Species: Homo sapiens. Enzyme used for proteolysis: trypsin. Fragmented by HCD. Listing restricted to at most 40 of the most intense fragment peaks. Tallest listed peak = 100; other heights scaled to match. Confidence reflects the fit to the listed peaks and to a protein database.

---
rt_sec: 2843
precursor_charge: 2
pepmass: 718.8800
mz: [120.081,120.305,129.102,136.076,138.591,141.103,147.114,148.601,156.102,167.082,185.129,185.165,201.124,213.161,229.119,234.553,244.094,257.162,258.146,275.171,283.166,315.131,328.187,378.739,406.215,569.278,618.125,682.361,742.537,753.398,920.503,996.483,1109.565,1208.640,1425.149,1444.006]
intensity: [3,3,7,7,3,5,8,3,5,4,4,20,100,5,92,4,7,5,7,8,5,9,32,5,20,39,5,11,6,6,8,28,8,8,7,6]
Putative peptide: DIVINEAIYMQK 0.99
Mods: none
Chemical formula: C64H105N15O20S
Calculated monoisotopic mass: 1435.7381 Da
Intensity explained: 86%
Cleavages seen: 9 of 11
From protein: Phosphatidylinositol N-acetylglucosaminyltransferase subunit H (PIGH, Q14442)
Position in protein: 121-132
Stretches of unproven order: D1-I2, N5-E6
Explained peaks: 129.102: y1-H2O, 136.076: immonium Y, 147.114: y1, 185.129: AI internal, 185.165: IV-CO internal, 201.124: a2, 213.161: IV internal, 229.119: b2, 244.094: NE internal, 257.162: y2-H2O, 258.146: y2-NH3, 275.171: y2, 315.131: NEA internal, 328.187: b3, 406.215: y3, 569.278: y4, 682.361: y5, 753.398: y6, 996.483: y8, 1109.565: y9, 1208.640: y10